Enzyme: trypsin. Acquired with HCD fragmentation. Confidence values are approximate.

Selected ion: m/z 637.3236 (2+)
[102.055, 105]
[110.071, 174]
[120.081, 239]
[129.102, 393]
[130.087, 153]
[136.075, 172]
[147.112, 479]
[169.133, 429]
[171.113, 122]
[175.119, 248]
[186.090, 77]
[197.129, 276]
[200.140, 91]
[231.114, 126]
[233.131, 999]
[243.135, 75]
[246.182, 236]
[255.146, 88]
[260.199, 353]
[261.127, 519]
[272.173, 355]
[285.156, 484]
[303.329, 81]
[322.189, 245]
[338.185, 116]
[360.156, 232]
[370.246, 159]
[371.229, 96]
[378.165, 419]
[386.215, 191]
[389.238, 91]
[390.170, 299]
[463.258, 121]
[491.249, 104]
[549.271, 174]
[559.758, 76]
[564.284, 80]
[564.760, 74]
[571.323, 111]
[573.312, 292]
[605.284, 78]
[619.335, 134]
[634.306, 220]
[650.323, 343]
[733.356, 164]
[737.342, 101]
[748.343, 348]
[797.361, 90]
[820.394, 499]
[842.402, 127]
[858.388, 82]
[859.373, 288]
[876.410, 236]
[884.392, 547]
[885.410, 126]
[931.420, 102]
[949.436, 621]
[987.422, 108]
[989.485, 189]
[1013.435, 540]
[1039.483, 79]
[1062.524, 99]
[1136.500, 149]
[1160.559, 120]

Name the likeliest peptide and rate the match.
LGNLQNGSEDVK 0.99

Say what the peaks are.
imm(E) 102.055; y1-H2O+ 129.102; y1-NH3+ 130.087; y1+ 147.112; b2+ 171.113; y2+ 246.182; b3+ 285.156; y6+ 634.306; y7+ 748.343; y8-H2O+ 858.388; y8-NH3+ 859.373; y8+ 876.410; y9+ 989.485; y11+ 1160.559

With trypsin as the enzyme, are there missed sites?
Zero missed sites.

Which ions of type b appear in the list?
b2 and b3.